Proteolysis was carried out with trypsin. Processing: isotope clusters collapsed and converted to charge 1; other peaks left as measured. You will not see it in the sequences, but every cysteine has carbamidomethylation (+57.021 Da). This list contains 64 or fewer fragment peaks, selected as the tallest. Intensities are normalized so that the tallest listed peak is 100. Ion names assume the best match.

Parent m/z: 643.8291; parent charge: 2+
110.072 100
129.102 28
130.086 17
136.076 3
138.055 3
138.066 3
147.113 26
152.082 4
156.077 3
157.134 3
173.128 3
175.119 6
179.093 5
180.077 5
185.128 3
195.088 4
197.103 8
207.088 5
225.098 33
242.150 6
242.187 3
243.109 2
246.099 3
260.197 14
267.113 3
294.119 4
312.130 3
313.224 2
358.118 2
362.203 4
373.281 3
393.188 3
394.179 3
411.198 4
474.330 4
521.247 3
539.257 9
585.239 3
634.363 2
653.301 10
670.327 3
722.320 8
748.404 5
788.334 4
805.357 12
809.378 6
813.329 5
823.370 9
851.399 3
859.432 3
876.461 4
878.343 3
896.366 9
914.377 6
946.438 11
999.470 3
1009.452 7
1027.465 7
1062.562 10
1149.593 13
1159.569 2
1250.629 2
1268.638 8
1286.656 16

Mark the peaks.
110.072 [immonium H] | 129.102 [y1-H2O] | 130.086 [y1-NH3] | 147.113 [y1] | 197.103 [a2] | 207.088 [b2-H2O] | 225.098 [b2] | 242.187 [y2-H2O] | 243.109 [internal QN] | 260.197 [y2] | 294.119 [b3-H2O] | 312.130 [b3] | 373.281 [y3] | 393.188 [b4-H2O] | 411.198 [b4] | 474.330 [y4] | 521.247 [b5-H2O] | 539.257 [b5] | 634.363 [y5] | 653.301 [b6] | 748.404 [y6] | 813.329 [b7] | 859.432 [y7-NH3] | 876.461 [y7] | 896.366 [b8-H2O] | 914.377 [b8] | 999.470 [a9] | 1009.452 [b9-H2O] | 1027.465 [b9] | 1062.562 [y9] | 1149.593 [y10] | 1286.656 [p]

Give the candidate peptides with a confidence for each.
{"HSSVQNCTLLK": "confident"}